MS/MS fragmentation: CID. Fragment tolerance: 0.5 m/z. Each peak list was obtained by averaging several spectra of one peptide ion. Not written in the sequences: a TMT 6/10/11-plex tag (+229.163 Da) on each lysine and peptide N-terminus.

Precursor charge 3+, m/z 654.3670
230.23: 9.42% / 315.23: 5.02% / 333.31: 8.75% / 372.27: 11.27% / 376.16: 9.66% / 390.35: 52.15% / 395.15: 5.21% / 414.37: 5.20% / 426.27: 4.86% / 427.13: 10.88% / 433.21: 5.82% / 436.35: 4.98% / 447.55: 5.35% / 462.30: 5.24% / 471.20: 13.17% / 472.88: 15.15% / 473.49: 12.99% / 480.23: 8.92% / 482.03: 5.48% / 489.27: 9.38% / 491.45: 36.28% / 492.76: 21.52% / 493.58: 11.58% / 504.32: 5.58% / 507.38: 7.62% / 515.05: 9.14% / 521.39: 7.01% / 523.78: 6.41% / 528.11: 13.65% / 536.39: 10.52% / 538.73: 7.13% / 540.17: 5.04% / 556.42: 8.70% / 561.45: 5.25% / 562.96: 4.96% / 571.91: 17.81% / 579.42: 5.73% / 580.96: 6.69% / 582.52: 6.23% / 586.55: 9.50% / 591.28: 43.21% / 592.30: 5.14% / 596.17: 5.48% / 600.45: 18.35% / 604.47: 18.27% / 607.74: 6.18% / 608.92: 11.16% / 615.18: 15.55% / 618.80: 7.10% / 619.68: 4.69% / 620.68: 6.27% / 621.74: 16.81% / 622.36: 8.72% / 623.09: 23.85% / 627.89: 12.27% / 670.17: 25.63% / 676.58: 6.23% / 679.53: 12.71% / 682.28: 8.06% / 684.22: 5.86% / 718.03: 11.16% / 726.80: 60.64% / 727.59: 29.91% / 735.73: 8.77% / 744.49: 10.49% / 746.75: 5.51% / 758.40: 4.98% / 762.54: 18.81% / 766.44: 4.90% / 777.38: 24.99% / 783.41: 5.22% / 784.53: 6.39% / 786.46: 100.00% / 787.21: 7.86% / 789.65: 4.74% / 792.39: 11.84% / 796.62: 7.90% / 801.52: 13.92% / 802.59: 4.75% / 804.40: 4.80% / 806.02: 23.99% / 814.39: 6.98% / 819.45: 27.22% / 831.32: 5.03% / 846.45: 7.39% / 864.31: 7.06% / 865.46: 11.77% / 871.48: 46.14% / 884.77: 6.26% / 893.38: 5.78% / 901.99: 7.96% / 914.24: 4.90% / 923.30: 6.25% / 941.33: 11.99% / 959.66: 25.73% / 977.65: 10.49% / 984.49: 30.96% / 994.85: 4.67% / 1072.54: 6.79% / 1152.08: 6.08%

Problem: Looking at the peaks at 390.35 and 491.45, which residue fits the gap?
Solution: A gap of 101.10 fits threonine (T), residue mass 101.05.

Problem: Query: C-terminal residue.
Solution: That is arginine (R).

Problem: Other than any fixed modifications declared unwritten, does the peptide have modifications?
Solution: Negative.

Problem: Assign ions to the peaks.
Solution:
333.31,y3 +TGR
390.35,y4 +G
491.45,y5 +T
604.47,y6 +I
762.54,y8 +GT
819.45,y9 +G
977.65,y11 +GT
489.27,y11^2
871.48,b7
984.49,b8 +I
571.91,b10^2 +GT
679.53,b13^2 +GGT
786.46,b15^2 +IT
865.46,b17^2 +GT
372.27,y4-H2O
744.49,y8-H2O
796.62,b6-H2O
591.28,b11-H2O^2
806.02,b16-H2O^2
600.45,b11^2 or a4

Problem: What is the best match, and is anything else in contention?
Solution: IDGLVSGIGTGGTITGTGR [near certain, 99%]